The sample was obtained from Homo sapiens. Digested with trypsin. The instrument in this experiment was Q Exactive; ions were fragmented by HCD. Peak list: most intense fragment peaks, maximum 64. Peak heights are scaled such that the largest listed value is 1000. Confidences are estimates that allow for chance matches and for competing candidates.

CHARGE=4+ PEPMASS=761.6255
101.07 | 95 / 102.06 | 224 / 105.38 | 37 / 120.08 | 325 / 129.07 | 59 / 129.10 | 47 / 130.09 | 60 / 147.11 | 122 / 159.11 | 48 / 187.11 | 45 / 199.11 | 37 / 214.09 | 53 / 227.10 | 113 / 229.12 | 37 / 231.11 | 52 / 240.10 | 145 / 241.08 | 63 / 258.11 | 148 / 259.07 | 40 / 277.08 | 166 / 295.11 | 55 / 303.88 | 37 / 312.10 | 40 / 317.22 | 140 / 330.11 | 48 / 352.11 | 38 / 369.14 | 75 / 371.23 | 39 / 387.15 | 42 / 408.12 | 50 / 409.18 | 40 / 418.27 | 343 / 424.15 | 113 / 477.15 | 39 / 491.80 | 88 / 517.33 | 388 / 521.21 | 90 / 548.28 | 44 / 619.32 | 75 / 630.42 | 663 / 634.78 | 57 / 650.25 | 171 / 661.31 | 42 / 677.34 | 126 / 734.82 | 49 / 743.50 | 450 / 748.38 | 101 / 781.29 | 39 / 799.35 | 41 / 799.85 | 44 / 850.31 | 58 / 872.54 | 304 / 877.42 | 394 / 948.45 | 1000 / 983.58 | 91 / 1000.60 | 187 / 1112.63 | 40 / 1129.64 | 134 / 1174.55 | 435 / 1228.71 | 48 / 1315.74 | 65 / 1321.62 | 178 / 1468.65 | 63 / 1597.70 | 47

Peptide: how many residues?
27 residues long.

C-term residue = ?
Lysine, i.e. K.

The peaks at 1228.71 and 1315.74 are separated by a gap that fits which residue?
With a residue mass of 87.03, serine (S) matches the gap of 87.03.

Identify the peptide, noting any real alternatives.
[-17.0265]-QFAPIHAEAPEFM[+15.9949]EMSVEQEILVTGIK, probability 98%

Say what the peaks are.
{"Imm-Q": 101.07, "Imm-E": 102.06, "Imm-F": 120.08, "y1-18": 129.10, "y1-17": 130.09, "y1": 147.11, "y3^2+": 159.11, "internal-SV": 187.11, "internal-PE-28": 199.11, "internal-PE": 227.10, "internal-VE": 229.12, "a2": 231.11, "internal-EQ-18": 240.10, "internal-EQ": 258.11, "internal-M[+15.9949]E-18": 259.07, "internal-M[+15.9949]E": 277.08, "internal-FM[+15.9949]": 295.11, "y3": 317.22, "internal-EQE-18": 369.14, "internal-LVTG": 371.23, "internal-EQE": 387.15, "internal-M[+15.9949]EM": 408.12, "b4-18": 409.18, "y4": 418.27, "internal-EFM[+15.9949]": 424.15, "y9-18^2+": 491.80, "y5": 517.33, "internal-PEFM[+15.9949]": 521.21, "internal-PIHAE": 548.28, "internal-PIHAEA": 619.32, "y6": 630.42, "internal-PEFM[+15.9949]E": 650.25, "b12^2+": 661.31, "b6": 677.34, "b13^2+": 734.82, "y7": 743.50, "b7": 748.38, "internal-PEFM[+15.9949]EM": 781.29, "b14^2+": 799.35, "b14^2+ isotope": 799.85, "y8": 872.54, "b8": 877.42, "b9": 948.45, "y9-17": 983.58, "y9": 1000.60, "y10": 1129.64, "b11": 1174.55, "y11": 1228.71, "y12": 1315.74, "b12": 1321.62, "b13": 1468.65, "b14": 1597.70}

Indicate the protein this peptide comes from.
ATP synthase F(1) complex subunit beta, mitochondrial (ATP5F1B, P06576), residues 162 to 188.